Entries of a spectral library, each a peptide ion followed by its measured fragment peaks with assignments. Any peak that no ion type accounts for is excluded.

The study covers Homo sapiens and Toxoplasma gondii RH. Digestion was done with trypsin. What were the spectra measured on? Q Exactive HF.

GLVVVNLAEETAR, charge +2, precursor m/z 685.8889
143.118	20	a2+
171.113	30	b2+
175.119	32	y1+
270.182	110	b3+
341.256	22	a4+
347.204	21	y3+
369.250	46	b4+
476.246	57	y4+
587.279	19	y5-H2O+
605.288	93	y5+
648.374	18	y12-H2O++
676.327	364	y6+
789.413	213	y7+
886.428	130	y8-NH3+
903.454	856	y8+
985.495	71	y9-NH3+
1002.523	999	y9+
1101.593	695	y10+
1200.654	109	y11+
P(correct): 0.99

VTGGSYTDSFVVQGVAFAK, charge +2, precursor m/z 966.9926
136.076	37	imm. Y
201.124	36	b2+
218.151	36	y2+
365.221	84	y3+
436.256	218	y4+
547.253	57	b6-H2O+
592.347	344	y6+
648.305	75	b7-H2O+
703.378	213	y7-NH3+
720.407	315	y7+
781.345	42	b8+
819.474	669	y8+
850.365	41	b9-H2O+
918.546	465	y9+
997.430	54	b10-H2O+
1015.438	73	b10+
1065.608	390	y10+
1114.500	95	b11+
1152.645	647	y11+
1267.669	793	y12+
1368.721	999	y13+
1531.770	374	y14+
P(correct): 0.99

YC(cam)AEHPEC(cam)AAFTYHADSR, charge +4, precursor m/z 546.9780
110.072	192	imm. H
120.081	148	imm. F
136.076	414	imm. Y
175.119	118	y1+
262.152	539	y2+
293.141	145	y5++
338.145	92	int AEH
387.135	120	int PEC(cam)
425.201	94	y7++
448.217	350	y4+
585.274	822	y5+
649.787	96	y11++
748.328	547	y6+
831.379	322	y7-H2O+
849.385	999	y7+
996.455	992	y8+
1067.496	726	y9+
1138.530	415	y10+
P(correct): 0.99